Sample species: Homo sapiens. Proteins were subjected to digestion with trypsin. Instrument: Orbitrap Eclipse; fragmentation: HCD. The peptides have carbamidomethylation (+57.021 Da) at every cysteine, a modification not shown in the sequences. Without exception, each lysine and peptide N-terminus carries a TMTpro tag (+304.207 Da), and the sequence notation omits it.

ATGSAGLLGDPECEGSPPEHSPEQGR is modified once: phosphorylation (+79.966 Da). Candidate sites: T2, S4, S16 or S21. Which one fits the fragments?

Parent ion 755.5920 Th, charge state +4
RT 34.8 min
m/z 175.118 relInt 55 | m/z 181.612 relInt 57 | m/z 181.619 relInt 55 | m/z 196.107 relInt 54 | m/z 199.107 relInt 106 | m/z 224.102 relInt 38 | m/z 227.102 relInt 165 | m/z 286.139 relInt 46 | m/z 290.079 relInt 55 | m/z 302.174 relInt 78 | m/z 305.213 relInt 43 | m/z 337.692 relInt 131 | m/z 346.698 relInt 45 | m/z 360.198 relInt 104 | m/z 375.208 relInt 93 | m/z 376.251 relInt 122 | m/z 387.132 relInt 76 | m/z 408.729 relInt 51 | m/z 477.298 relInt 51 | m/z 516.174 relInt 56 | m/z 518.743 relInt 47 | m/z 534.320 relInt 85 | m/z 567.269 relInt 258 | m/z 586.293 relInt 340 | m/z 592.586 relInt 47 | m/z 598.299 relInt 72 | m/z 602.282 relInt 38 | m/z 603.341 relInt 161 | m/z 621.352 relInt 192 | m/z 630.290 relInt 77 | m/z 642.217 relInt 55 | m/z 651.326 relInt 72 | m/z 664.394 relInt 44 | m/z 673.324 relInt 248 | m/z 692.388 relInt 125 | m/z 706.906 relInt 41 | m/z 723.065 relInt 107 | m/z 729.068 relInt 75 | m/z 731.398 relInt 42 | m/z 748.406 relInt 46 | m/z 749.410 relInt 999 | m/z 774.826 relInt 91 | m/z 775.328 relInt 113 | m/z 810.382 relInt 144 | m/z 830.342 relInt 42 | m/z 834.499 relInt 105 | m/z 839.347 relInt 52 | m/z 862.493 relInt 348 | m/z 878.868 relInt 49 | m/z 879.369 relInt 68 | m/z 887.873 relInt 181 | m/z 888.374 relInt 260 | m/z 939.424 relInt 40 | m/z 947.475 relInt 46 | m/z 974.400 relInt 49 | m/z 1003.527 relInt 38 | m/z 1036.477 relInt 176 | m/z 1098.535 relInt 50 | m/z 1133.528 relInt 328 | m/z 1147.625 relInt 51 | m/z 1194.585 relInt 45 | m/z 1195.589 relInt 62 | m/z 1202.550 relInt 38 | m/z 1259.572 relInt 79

The site that agrees with y10++ at 567.269, y6 at 673.324 and y10 at 1133.528 is S16 and not S21. b4 at 621.352, b6 at 749.410 and b7 at 862.493: consistent with S16, not with S4. Supporting ion data: b4 at 621.352, b6 at 749.410 and b7 at 862.493. Fit: S16, not T2. Site = S16; peptide = ATGSAGLLGDPECEGS[Phospho]PPEHSPEQGR.

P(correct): 0.99
Peak labels:
* 175.118 = y1
* 199.107 = int. PE-CO
* 227.102 = int. PE
* 286.139 = int. LGD
* 290.079 = int. EC
* 305.213 = whole tag
* 360.198 = y3
* 376.251 = b1
* 387.132 = int. PEC
* 477.298 = b2
* 516.174 = int. PECE
* 518.743 = y9++
* 534.320 = b3
* 567.269 = y10++
* 586.293 = y5
* 603.341 = b4-H2O
* 621.352 = b4
* 630.290 = y12-H3PO4++
* 664.394 = a5
* 673.324 = y6
* 692.388 = b5
* 731.398 = b6-H2O
* 749.410 = b6
* 774.826 = y14-H3PO4++
* 775.328 = y14-H3PO4++ iso1
* 810.382 = y7
* 834.499 = a7
* 839.347 = y15-H3PO4++
* 862.493 = b7
* 887.873 = y16-H3PO4++
* 888.374 = y16-H3PO4++ iso1
* 939.424 = y8
* 1036.477 = y9
* 1133.528 = y10
* 1147.625 = b10
* 1202.550 = y11-H3PO4
* 1259.572 = y12-H3PO4